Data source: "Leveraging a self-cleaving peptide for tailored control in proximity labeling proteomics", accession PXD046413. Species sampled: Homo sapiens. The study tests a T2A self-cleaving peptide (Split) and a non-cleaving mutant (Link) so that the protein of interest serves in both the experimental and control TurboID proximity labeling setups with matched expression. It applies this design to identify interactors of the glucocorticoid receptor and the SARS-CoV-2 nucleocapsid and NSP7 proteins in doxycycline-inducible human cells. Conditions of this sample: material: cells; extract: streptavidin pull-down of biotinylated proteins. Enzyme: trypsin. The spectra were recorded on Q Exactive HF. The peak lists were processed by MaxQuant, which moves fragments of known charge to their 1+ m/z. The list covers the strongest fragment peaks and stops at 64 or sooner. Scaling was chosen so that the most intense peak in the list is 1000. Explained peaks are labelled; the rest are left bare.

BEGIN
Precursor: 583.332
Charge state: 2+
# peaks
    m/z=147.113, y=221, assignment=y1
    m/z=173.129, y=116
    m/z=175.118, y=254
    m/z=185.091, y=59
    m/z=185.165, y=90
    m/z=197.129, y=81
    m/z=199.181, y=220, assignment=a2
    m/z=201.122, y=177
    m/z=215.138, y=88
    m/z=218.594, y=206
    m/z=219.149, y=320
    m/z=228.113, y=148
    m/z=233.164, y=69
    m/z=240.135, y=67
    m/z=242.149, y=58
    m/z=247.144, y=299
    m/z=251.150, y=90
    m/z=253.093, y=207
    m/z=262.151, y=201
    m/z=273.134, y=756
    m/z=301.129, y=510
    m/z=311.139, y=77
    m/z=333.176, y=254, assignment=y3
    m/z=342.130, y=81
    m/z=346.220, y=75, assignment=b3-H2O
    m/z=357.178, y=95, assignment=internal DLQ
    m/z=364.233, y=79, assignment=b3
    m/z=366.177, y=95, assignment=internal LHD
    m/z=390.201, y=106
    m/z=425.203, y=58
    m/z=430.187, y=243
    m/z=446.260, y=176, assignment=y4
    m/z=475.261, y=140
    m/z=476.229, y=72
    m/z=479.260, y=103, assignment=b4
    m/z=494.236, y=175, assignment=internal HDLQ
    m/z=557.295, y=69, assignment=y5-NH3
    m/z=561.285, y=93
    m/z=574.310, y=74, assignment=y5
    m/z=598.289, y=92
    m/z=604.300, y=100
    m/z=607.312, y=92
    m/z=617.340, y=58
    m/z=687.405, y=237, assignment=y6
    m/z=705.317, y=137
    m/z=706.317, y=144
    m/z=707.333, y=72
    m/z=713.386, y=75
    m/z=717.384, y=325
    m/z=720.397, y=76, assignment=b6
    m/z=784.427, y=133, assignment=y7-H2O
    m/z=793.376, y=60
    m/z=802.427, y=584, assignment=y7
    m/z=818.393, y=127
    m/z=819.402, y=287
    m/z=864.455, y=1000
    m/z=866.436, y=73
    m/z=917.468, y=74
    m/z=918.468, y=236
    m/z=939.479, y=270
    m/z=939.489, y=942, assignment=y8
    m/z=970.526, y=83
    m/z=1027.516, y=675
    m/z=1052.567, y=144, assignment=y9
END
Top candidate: LLHDLQIGEK
Reliability: 99%
Modified residues: none | Chemical formula: C52H88N14O16 | Monoisotopic mass: 1164.6503 Da | Intensity explained: 30% | Bonds covered: 8 of 9 | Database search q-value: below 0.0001 | From protein: RNA-binding protein 25 (RBM25, P49756) | Protein positions: 146-155 | Organism: Homo sapiens | Measured neutral mass: 1164.649 Da